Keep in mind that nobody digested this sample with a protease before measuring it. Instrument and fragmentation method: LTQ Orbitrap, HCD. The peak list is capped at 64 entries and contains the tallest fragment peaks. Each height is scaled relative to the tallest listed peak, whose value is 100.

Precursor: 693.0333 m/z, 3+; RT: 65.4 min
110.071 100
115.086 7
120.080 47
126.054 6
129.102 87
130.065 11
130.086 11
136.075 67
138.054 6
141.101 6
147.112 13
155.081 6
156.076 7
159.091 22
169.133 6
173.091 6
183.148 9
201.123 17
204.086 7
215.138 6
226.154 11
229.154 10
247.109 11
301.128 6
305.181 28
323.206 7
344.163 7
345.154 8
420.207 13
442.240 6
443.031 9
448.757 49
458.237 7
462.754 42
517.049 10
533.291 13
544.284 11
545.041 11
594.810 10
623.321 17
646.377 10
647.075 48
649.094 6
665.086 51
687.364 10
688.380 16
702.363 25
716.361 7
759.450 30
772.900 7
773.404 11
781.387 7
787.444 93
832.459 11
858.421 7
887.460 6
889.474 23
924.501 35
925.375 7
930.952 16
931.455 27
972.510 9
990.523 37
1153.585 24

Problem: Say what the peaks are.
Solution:
| m/z | ion |
|---|---|
| 147.112 | y1 +K |
| 305.181 | y3 +GT |
| 420.207 | y4 +D |
| 533.291 | y5 +L |
| 646.377 | y6 +L |
| 832.459 | y7 +W |
| 889.474 | y8 +G |
| 990.523 | y9 +T |
| 1153.585 | y10 +Y |
| 442.240 | b4 |
| 688.380 | b6 +VF |
| 787.444 | b7 +V |
| 924.501 | b8 +H |
| 462.754 | b8(2+) |
| 544.284 | b9(2+) +Y |
| 594.810 | b10(2+) +T |
| 623.321 | b11(2+) +G |
| 716.361 | b12(2+) +W |
| 772.900 | b13(2+) +L |
| 129.102 | y1-H2O |
| 130.086 | y1-NH3 |
| 972.510 | y9-H2O |
| 759.450 | a7 |
| 301.128 | internal-HY |
| 345.154 | internal-TGW |
| 458.237 | internal-TGWL |
| 110.071 | imm H |
| 120.080 | imm F |
| 136.075 | imm Y |
| 159.091 | imm W |
| 773.404 | b13(2+) iso1 |

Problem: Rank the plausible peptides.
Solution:
1) IGDRVFVHYTGWLLDGTK - high

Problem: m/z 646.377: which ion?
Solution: The ion y6 gives the peak at m/z 646.377; it corresponds to the last 6 residues (LLDGTK), charge 1+.

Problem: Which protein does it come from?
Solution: Peptidyl-prolyl cis-trans isomerase FKBP4 (FKBP4, Q02790), residues 49 to 66.

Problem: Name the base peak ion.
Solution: Peak m/z 110.071 -> imm H: the immonium ion of histidine.